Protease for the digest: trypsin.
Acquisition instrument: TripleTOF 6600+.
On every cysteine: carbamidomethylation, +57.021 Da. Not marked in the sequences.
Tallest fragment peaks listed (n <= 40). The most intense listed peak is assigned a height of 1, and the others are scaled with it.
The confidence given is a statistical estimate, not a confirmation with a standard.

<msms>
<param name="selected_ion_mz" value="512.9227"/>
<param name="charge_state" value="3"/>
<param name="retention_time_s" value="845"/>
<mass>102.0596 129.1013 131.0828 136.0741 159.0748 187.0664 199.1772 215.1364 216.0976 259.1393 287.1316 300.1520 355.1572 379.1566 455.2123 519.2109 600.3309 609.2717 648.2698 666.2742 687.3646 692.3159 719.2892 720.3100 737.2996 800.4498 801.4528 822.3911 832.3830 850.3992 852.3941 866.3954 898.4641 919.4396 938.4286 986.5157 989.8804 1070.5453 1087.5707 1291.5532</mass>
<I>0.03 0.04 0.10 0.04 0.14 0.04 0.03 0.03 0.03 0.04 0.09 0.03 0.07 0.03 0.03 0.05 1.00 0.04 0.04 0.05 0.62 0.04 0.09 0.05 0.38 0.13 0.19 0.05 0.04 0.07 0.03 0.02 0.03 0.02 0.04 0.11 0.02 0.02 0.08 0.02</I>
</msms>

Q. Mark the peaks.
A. 600.3309 y5, 687.3646 y6 +S, 800.4498 y7 +I, 986.5157 y9 +GE, 1087.5707 y10 +T, 159.0748 b2 +AS, 216.0976 b3 +G, 287.1316 b4 +A, 737.2996 b8, 850.3992 b9 +I, 129.1013 y1-H2O, 1070.5453 y10-NH3, 719.2892 b8-H2O, 832.3830 b9-H2O, 131.0828 a2, 259.1393 a4, 822.3911 a9, 300.1520 int GEI, 355.1572 int PEQ, 136.0741 immonium Y

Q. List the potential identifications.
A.
#1 ASGAYTGEISPEQVK - 0.99

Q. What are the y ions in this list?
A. y5, y6, y7, y9 and y10.

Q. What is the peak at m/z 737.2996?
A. The peak at m/z 737.2996 comes from b8, that is, the first 8 residues (ASGAYTGE), charge 1+.